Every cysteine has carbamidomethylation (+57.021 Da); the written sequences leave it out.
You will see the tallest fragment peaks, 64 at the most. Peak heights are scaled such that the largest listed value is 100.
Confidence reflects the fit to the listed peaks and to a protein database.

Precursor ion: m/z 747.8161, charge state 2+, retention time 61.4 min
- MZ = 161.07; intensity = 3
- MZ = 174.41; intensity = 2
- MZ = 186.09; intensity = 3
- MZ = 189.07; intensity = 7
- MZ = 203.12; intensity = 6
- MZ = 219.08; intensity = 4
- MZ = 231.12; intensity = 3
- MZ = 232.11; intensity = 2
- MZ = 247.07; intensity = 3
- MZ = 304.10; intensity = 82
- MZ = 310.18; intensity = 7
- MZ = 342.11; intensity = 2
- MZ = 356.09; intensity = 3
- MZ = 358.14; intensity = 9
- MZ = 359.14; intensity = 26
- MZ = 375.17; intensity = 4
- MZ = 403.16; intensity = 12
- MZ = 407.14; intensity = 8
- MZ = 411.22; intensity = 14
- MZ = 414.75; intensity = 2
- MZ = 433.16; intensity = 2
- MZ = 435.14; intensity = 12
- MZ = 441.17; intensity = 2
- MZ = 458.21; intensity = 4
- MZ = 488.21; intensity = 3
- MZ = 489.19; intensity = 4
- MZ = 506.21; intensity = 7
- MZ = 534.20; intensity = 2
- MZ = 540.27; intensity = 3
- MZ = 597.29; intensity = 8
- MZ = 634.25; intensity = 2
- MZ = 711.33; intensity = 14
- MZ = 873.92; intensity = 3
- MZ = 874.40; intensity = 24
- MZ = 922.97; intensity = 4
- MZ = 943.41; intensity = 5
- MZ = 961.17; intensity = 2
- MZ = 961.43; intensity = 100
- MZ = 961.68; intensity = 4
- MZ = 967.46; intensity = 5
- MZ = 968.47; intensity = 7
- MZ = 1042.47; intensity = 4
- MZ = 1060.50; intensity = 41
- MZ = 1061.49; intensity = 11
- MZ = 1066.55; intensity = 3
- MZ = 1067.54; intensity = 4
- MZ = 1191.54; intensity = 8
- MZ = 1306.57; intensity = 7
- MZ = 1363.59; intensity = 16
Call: MGDMVSYNGETYK, 99%
Formula: C63H95N15O23S2
Theoretical neutral mass: 1493.6167 Da
Cleavages seen: 11 of 12
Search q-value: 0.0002
Order not fixed by the main ion series: Y12-K13
Fragment ions: 161.07 = a2, 189.07 = b2, 203.12 = int MV-CO, 219.08 = int DM-CO, 231.12 = int MV, 247.07 = int DM, 304.10 = b3, 310.18 = y2, 403.16 = int GDMV, 407.14 = a4, 411.22 = y3, 435.14 = b4, 540.27 = y4, 597.29 = y5, 711.33 = y6, 874.40 = y7, 943.41 = y8-H2O, 961.43 = y8, 1060.50 = y9, 1191.54 = y10, 1306.57 = y11, 1363.59 = y12

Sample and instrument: The study covers Ramazzottius varieornatus and Hypsibius exemplaris. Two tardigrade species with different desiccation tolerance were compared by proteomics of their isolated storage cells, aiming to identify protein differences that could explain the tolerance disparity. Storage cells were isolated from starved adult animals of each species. Recorded for this sample: material: storage cells; treatment: starved 48 h. Digestion protease: trypsin. Acquisition: HCD on Orbitrap Exploris 480.